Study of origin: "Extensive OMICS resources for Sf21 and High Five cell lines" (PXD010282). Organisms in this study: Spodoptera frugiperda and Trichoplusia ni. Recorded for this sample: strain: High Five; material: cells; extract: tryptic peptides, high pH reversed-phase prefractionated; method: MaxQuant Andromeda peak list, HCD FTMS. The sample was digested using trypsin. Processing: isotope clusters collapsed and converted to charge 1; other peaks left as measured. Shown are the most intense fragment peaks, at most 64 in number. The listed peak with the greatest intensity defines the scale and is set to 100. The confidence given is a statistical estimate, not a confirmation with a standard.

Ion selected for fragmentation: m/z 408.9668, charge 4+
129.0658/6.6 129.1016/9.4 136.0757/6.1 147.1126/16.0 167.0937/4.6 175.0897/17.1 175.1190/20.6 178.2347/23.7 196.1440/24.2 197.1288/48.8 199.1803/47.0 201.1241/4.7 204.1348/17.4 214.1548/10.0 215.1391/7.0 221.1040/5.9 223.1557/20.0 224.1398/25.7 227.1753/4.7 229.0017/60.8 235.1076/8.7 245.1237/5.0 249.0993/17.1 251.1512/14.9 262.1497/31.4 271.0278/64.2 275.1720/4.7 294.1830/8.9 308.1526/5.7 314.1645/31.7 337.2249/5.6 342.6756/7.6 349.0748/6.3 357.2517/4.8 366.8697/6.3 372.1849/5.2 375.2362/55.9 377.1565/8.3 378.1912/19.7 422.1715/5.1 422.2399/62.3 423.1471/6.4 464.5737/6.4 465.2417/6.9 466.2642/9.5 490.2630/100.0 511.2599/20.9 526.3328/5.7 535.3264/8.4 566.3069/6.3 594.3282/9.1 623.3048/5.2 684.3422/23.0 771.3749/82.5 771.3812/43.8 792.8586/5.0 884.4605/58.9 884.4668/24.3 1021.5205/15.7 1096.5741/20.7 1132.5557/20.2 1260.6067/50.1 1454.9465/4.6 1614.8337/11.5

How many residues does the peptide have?
Its length is 14 residues.

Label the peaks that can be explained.
175.1190 y1 | 262.1497 y2 | 375.2362 y3 | 490.2630 y4 | 314.1645 y5^2+ | 684.3422 y6 | 342.6756 y6^2+ | 771.3749 y7 | 884.4605 y8 | 1021.5205 y9 | 511.2599 y9^2+ | 464.5737 y12^3+ | 245.1237 y2-NH3 | 1132.5557 y10-NH3 | 1260.6067 y11-H2O | 224.1398 b2-H2O | 337.2249 b3-H2O | 466.2642 b4-H2O | 594.3282 b5-H2O | 214.1548 a2 | 199.1803 int. LI-CO | 201.1241 int. LS | 223.1557 int. HL-CO | 227.1753 int. LI | 251.1512 int. HL

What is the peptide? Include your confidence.
- QLIEQHLSGHDLSR 99%